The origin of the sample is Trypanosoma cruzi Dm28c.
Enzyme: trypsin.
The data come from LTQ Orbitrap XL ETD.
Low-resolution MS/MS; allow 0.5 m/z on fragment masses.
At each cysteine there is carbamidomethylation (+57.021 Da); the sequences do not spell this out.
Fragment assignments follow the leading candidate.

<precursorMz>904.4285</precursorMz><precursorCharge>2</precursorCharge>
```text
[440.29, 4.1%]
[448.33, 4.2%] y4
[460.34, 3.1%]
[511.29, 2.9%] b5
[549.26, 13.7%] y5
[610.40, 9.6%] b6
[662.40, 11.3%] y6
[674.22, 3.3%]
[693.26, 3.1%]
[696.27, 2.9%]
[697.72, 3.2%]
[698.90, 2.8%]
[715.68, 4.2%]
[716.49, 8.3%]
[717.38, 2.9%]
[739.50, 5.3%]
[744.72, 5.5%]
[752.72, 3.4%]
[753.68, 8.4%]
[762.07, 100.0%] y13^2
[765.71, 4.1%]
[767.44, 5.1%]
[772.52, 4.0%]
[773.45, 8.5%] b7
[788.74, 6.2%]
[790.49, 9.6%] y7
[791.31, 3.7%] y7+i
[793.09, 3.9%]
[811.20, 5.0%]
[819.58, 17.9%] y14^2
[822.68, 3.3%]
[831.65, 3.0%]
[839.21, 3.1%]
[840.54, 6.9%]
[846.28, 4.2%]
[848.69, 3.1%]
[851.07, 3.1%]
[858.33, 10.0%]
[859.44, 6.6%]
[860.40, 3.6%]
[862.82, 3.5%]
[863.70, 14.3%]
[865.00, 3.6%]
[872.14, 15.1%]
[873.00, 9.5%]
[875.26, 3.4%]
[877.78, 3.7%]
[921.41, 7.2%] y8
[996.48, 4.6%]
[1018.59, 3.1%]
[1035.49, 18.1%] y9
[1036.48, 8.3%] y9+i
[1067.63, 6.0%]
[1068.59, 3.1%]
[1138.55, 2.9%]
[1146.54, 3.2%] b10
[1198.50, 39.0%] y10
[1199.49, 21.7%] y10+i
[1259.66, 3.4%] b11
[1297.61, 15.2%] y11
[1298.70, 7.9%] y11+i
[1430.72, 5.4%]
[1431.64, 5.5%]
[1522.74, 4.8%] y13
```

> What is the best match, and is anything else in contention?
- AVDPQVYNMQITGDEK, probability 99%

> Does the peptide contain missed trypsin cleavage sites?
It has none.

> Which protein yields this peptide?
26S protease regulatory subunit (TCDM_00379, V5BSS5), residues 122 to 137.

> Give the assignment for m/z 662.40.
Identity of m/z 662.40: y6 - the last 6 residues (ITGDEK), charge 1+.